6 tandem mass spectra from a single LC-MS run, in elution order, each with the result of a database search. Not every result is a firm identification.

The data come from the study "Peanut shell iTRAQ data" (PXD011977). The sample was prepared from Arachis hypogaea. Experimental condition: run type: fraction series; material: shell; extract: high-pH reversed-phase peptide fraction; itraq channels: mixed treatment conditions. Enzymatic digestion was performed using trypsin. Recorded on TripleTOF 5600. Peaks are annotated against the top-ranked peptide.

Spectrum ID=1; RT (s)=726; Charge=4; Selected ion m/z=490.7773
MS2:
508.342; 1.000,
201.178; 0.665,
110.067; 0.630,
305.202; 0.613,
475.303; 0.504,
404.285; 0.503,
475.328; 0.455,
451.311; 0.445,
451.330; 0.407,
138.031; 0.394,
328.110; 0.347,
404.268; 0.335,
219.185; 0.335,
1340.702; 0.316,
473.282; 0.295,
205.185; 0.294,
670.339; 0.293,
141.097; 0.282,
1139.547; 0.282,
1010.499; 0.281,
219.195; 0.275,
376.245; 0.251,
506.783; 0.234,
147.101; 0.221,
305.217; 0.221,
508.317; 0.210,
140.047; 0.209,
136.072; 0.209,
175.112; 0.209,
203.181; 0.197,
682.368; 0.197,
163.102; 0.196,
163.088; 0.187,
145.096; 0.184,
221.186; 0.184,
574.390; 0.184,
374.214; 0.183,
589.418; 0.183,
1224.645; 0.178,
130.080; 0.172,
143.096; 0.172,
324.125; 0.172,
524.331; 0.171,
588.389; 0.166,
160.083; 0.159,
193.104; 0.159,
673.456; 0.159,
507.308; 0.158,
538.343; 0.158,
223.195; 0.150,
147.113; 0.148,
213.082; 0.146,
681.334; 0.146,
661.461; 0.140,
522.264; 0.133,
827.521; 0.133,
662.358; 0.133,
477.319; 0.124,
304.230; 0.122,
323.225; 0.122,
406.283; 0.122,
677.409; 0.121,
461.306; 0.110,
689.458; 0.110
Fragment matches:
508.342 y2
451.311 y1
670.339 b10 2+
376.245 b1
506.783 b7 2+
574.390 b3
1224.645 b9
673.456 b4
Interpretation: [iTRAQ8plex]-AVVVH[Oxidation]ADPDDLGK[iTRAQ8plex]
Est. probability: 0.55
Alternatives: [iTRAQ8plex]-AVVVHADP[Oxidation]DDLGK[iTRAQ8plex] - 0.05
The peaks do not settle the modification site.
Measured neutral mass: 1959.080 Da

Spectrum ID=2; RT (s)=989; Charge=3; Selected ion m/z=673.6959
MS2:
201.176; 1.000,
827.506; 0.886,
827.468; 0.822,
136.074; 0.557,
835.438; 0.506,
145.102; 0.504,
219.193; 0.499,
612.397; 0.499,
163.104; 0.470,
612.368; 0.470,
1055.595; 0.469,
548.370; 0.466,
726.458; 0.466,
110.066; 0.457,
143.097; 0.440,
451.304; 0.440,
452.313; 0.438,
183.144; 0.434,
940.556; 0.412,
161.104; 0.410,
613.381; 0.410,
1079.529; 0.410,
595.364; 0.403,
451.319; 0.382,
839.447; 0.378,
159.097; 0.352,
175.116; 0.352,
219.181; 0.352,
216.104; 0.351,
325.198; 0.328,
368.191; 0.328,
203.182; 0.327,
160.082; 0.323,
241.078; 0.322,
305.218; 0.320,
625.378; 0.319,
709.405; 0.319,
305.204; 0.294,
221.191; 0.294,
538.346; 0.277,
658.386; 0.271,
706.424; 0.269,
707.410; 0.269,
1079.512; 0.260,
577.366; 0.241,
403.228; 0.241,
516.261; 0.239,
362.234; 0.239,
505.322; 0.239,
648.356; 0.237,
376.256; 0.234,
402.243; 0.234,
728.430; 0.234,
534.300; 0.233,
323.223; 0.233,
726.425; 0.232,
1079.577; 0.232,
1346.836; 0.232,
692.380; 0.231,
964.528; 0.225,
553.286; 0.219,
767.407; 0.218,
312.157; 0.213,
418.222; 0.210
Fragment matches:
827.468 y7
835.438 b5
1055.595 y9
940.556 y8
595.364 y5-NH3
175.116 y1
709.405 y6-NH3
1079.512 b7
577.366 b3
402.243 y3
726.425 y6
418.222 b5 2+
Interpretation: K[iTRAQ8plex]GSEEEDITNPINLR
Est. probability: 0.95
Molecular formula: C78[13C]7H143N24[15N]O31
Calculated monoisotopic mass: 2018.0587 Da
Error: +3.5 ppm
Share of listed intensity explained: 19%
Bonds covered: 8 of 14
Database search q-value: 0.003
Measured neutral mass: 2018.066 Da

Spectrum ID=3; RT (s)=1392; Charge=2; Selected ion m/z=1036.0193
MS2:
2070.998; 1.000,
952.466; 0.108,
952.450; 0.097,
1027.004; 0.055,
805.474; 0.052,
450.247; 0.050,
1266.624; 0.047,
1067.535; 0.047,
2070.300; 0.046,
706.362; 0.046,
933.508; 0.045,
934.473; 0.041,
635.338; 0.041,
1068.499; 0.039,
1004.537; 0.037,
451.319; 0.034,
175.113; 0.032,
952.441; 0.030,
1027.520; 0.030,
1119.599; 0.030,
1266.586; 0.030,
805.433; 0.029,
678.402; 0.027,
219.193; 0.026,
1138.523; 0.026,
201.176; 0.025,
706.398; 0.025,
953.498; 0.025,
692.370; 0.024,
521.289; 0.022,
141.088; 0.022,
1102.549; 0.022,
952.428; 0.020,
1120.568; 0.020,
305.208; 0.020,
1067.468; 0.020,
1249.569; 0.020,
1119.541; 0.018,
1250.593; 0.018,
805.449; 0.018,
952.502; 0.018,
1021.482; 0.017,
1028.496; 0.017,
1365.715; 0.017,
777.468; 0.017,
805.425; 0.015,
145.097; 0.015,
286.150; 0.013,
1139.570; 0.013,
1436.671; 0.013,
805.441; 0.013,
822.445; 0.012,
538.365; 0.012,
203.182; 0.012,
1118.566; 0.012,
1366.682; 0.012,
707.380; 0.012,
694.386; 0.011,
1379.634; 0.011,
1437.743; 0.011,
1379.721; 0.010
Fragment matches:
2070.998 p
952.450 y7
1027.004 p-H2O 2+
450.247 y3
706.362 b4
933.508 b6
635.338 b3
1004.537 b7
1266.586 y10
805.433 b5
1138.523 y9
692.370 y5
521.289 b2
1102.549 b8-NH3
1067.468 y8
1249.569 y10-NH3
1119.541 b8
1250.593 b9
286.150 y2-NH3
1436.671 y12
1379.634 b10
Interpretation: [iTRAQ8plex]-SENAVQAN[Deamidated]MELEFQR
Est. probability: 0.98
Molecular formula: C80[13C]7H139N24[15N]O31S
Calculated monoisotopic mass: 2069.9995 Da
Error: +11.9 ppm
Share of listed intensity explained: 62%
Bonds covered: 10 of 14
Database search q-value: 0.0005
Measured neutral mass: 2070.024 Da

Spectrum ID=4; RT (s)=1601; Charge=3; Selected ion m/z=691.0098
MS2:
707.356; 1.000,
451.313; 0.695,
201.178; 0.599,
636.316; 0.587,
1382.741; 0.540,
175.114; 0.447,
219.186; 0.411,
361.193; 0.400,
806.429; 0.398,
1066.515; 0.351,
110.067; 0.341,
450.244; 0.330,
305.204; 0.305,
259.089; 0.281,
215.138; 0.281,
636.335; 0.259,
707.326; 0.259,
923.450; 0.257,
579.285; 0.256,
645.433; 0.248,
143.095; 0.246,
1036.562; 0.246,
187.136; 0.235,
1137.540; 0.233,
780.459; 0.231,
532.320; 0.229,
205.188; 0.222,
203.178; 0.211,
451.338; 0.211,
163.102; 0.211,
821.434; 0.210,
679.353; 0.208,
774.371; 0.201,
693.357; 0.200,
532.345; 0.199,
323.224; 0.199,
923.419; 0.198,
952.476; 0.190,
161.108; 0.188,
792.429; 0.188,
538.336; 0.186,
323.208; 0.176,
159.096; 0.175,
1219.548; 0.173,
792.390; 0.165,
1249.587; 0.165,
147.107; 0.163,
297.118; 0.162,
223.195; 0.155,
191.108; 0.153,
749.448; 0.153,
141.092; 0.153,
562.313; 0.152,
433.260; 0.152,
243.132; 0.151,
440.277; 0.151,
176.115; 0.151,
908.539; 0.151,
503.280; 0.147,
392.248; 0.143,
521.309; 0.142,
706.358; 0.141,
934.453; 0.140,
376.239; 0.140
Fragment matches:
707.356 b4
636.316 b3
806.429 b5
1066.515 y8
450.244 y3
579.285 y4
1137.540 y9
821.434 y6
952.476 y7
503.280 b2-H2O
392.248 b1
934.453 y7-H2O
Interpretation: [iTRAQ8plex]-SEN[Deamidated]AVQANMELEFQR
Est. probability: 0.99
Molecular formula: C80[13C]7H139N24[15N]O31S
Calculated monoisotopic mass: 2069.9995 Da
Error: +3.9 ppm
Share of listed intensity explained: 25%
Bonds covered: 10 of 14
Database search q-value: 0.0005
Measured neutral mass: 2070.008 Da

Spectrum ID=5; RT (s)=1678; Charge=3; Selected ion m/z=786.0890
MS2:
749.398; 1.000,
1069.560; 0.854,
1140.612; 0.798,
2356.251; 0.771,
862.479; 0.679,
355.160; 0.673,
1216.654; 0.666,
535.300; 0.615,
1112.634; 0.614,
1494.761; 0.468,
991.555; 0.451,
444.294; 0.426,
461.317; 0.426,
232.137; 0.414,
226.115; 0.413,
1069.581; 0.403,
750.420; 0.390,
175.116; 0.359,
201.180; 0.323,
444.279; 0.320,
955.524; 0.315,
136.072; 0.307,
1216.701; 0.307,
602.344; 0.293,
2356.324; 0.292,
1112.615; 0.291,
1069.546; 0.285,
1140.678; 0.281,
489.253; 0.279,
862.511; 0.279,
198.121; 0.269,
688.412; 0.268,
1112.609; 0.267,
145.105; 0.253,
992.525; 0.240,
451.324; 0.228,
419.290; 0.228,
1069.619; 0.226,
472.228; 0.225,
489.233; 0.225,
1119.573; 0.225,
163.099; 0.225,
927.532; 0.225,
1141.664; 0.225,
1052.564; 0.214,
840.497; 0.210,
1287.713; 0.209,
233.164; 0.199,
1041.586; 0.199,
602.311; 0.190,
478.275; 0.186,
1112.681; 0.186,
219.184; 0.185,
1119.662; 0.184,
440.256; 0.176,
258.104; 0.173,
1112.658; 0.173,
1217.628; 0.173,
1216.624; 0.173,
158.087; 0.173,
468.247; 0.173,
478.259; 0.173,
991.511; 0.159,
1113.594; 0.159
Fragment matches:
749.398 y6
1140.612 b7
862.479 y7
355.160 internal-PQE
535.300 b6 2+
1494.761 b10
461.317 b1
232.137 y2
1069.581 b6
175.116 y1
955.524 b5
1112.615 a7
688.412 b3-NH3
489.233 y4
1119.573 y9
927.532 a5
1052.564 b6-NH3
478.275 b5 2+
1217.628 y10 isotope
1216.624 y10
468.247 internal-PQEI
991.511 y8
Interpretation: [iTRAQ8plex]-RPFYSNAPQEIFIQQ[Deamidated]GR
Est. probability: 0.80
Alternatives: [iTRAQ8plex]-RPFYSNAPQEIFIQ[Deamidated]QGR - 0.15
The peaks do not settle the modification site.
Measured neutral mass: 2355.245 Da

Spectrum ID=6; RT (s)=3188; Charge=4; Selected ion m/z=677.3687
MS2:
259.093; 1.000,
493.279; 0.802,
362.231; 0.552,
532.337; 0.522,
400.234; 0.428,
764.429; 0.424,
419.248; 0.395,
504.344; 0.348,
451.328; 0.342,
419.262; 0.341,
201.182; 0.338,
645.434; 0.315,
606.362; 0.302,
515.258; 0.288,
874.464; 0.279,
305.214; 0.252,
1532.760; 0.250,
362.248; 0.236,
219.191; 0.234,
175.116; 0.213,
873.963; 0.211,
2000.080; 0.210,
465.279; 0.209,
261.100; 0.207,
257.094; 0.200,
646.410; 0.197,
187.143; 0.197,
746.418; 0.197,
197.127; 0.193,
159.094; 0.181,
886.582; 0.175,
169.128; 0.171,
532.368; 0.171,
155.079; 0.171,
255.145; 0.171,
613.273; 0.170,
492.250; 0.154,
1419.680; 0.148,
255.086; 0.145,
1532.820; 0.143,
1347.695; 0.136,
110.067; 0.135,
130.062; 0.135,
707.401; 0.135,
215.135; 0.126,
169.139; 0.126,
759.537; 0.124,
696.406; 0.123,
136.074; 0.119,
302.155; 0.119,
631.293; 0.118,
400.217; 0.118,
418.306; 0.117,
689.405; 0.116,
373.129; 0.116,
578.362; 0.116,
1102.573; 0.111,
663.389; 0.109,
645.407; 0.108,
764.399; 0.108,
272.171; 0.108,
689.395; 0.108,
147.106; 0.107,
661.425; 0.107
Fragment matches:
493.279 b2
362.231 b1
400.234 y3
764.429 b5
606.362 b3
515.258 y4
874.464 y14 2+ isotope
305.214 cleaved tag
1532.760 y12
175.116 y1
873.963 y14 2+
465.279 a2
746.418 b5-H2O
159.094 immonium W
255.145 y2-NH3
1419.680 y11
707.401 b4
578.362 a3
272.171 y2
689.395 b4-H2O
Interpretation: [iTRAQ8plex]-GMLTGPVTILNWSFVRN[Deamidated]DQPR
Est. probability: 0.80
Alternatives: [iTRAQ8plex]-GMLTGPVTILN[Deamidated]WSFVRNDQPR - 0.15
The peaks do not settle the modification site.
Measured neutral mass: 2705.446 Da